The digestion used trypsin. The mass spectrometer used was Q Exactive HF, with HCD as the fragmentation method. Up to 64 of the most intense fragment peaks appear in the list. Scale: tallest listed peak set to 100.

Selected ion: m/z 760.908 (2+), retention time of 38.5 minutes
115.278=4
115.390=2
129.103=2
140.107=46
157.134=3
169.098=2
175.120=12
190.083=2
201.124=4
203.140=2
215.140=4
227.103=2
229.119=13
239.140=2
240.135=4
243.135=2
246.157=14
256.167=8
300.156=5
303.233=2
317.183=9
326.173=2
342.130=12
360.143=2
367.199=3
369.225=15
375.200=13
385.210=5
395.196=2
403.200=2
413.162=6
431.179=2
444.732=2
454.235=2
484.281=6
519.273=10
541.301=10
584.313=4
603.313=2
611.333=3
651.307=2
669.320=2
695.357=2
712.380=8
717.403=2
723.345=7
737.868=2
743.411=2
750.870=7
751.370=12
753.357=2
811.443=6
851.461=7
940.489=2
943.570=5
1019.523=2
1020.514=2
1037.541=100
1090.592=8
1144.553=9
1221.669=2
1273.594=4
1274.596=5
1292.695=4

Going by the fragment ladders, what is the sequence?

The precursor appears at m/z 760.908 with charge 2+; its neutral mass is 1519.801 Da.

y ions read from the C-terminal end; the starting point is water plus a proton (19.018):
y1 175.120: +156.102 = R
y3 369.225: +194.105 = maybe P + P
y5 584.313: +215.088 = possibly N + T, or Q + S
y6 712.380: +128.067 = Q
y7 811.443: +99.063 = V
y8 940.489: +129.046 = E
y9 1037.541: +97.052 = P
y(n) 1221.669: +184.128 = possibly A + L/I
y(n) 1292.695: +71.026 = A
End of the y ladder to MH+: 228.11 = possibly D + L/I, or E + V

The b-ion series, read from the N-terminus, with a start of 1.007 (one proton):
b2 229.119: +228.112 = possibly D + L/I, or E + V, or M + P
b3 300.156: +71.037 = A
b(n) 484.281: +184.125 = possibly A + L/I

The steps fix [228.112]A[184.125]PEVQ[215.088][194.105]R, where a mass stands for residues that they leave open.

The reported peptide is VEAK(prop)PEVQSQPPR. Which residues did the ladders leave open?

The gap of 228.112 is VE, calculated 228.111.
The gap of 184.125 is K(prop), calculated 184.121.
The gap of 215.088 is SQ, calculated 215.091.
The gap of 194.105 is PP, calculated 194.106.
Calculated mass 1519.799 Da; observed 1519.801 Da.

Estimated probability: 90%
Ion assignments: 175.120: y1; 201.124: a2; 227.103: int(PE); 229.119: b2; 256.167: int(AK(prop)); 300.156: b3; 326.173: int(PEV); 367.199: int(EAK(prop)-18); 369.225: y3; 385.210: int(EAK(prop)); 484.281: b4; 519.273: y9^2+; 584.313: y5; 611.333: y10^2+; 669.320: int(PEVQSQ); 695.357: y6-17; 712.380: y6; 811.443: y7; 940.489: y8; 1019.523: y9-18; 1020.514: y9-17; 1037.541: y9; 1221.669: y10; 1292.695: y11